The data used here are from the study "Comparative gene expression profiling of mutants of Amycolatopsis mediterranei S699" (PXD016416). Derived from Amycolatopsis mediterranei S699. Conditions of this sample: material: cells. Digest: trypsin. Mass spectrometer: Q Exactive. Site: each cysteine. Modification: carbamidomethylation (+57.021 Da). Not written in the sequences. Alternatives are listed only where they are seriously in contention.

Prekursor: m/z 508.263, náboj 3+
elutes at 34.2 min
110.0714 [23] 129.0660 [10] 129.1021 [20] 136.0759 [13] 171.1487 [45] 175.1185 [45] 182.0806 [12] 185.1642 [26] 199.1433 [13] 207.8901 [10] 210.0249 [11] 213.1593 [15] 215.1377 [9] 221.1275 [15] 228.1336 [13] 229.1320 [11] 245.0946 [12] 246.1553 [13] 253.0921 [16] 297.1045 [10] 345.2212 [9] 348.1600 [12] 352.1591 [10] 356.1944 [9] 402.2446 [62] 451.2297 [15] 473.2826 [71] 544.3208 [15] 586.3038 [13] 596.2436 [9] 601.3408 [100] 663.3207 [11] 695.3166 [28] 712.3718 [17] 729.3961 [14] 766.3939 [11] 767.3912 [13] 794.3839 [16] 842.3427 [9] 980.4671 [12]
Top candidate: VVDHPM(+15.99)VQGAAGVAR
Certainty: 99%
PTMs: oxidation on M6 | Calculated mass: 1521.7722 Da | Intensity explained: 72% | Order not fixed by the main ion series: D3-H4, P5-M6
Peak identities:
110.0714 [23][immonium H] 129.0660 [10][int(GA)] 129.1021 [20][unknown] 136.0759 [13][unknown] 171.1487 [45][a_2+] 175.1185 [45][y_1+] 182.0806 [12][unknown] 185.1642 [26][unknown] 199.1433 [13][b_2+] 207.8901 [10][unknown] 210.0249 [11][unknown] 213.1593 [15][unknown] 215.1377 [9][unknown] 221.1275 [15][unknown] 228.1336 [13][int(VQ)] 229.1320 [11][y_2-NH3+] 245.0946 [12][int(PM(+15.99))] 246.1553 [13][y_2+] 253.0921 [16][int(DH)] 297.1045 [10][unknown] 345.2212 [9][y_3+] 348.1600 [12][b_6++] 352.1591 [10][int(VDH)] 356.1944 [9][int(VQGA)] 402.2446 [62][y_4+] 451.2297 [15][b_4+] 473.2826 [71][y_5+] 544.3208 [15][y_6+] 586.3038 [13][unknown] 596.2436 [9][unknown] 601.3408 [100][y_7+] 663.3207 [11][unknown] 695.3166 [28][b_6+] 712.3718 [17][unknown] 729.3961 [14][y_8+] 766.3939 [11][a_7+] 767.3912 [13][unknown] 794.3839 [16][b_7+] 842.3427 [9][unknown] 980.4671 [12][unknown]